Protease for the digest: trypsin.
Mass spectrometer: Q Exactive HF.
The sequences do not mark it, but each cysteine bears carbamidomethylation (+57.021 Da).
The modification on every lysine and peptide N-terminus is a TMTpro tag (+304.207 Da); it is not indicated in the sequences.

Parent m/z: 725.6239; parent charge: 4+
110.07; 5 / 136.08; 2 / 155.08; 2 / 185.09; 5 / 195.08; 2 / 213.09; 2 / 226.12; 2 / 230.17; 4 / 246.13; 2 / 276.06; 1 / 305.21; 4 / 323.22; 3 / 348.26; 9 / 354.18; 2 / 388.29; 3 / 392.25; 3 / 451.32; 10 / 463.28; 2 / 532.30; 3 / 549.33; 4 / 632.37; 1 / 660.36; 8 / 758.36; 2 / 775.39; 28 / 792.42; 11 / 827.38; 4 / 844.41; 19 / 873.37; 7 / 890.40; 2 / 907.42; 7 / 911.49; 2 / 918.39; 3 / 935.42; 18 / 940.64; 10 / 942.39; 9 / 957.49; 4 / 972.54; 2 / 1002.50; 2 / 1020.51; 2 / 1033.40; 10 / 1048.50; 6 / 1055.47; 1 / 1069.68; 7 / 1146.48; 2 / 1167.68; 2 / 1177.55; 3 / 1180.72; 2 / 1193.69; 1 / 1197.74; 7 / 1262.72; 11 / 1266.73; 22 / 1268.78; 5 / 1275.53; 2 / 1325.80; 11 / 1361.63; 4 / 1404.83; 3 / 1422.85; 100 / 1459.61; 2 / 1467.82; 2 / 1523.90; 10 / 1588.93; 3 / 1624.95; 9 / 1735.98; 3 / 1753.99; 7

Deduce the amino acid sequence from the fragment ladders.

Charge 4+ and m/z 725.6239 put the neutral mass of the precursor at 2898.466 Da.

y ions, from the C-terminus, starting at water plus a proton (19.018):
y1 451.32: +432.30 = K(+304.21)
y3 940.64: +489.32 = maybe G + K(+304.21); order not shown
y4 1069.68: +129.04 = E
y5 1197.74: +128.06 = Q
y6 1268.78: +71.04 = A
y7 1325.80: +57.02 = G
y8 1422.85: +97.05 = P
y9 1523.90: +101.05 = T
y10 1624.95: +101.05 = T
y11 1753.99: +129.04 = E
What is left from the last y ion to MH+: 1145.48 = an open gap

Reading the b ions from the N-terminus, with a proton (1.007) as the start:
b1 392.25: +391.24 = S with the terminal +304.21
b2 463.28: +71.03 = A
b(n) 873.37: +410.09 = an open gap
b(n) 1033.40: +160.03 = C(+57.02)
b(n) 1146.48: +113.08 = L/I
b(n) 1275.53: +129.05 = E

Partial sequence: SA<410.09>CLETTPGAQE<489.32>K. Mass does not tell L from I, so L stands for either.

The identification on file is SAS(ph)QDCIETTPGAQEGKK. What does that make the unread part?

- S(ph)QD: calculated 410.084, observed 410.09
- GK(tmtpro): calculated 489.324, observed 489.32
Peptide mass: 2898.462 Da (calculated).

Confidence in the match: confident, 99%
Fragment matches: y1 451.32, y3 940.64, y4 1069.68, y5 1197.74, y6 1268.78, y7 1325.80, y8 1422.85, y9 1523.90, y10 1624.95, y11 1753.99, b1 392.25, b2 463.28, b5 873.37, b6 1033.40, b7 1146.48, b8 1275.53, y5-NH3 1180.72, y8-H2O 1404.83, y11-H2O 1735.98, b3-H3PO4 532.30, b4-H3PO4 660.36, b5-H3PO4 775.39, b6-H3PO4 935.42, b7-H3PO4 1048.50, b8-H3PO4 1177.55, b10-H2O 1459.61, internal PG 155.08, internal PGA 226.12, internal DC 276.06, internal PGAQ 354.18, tag ion 305.21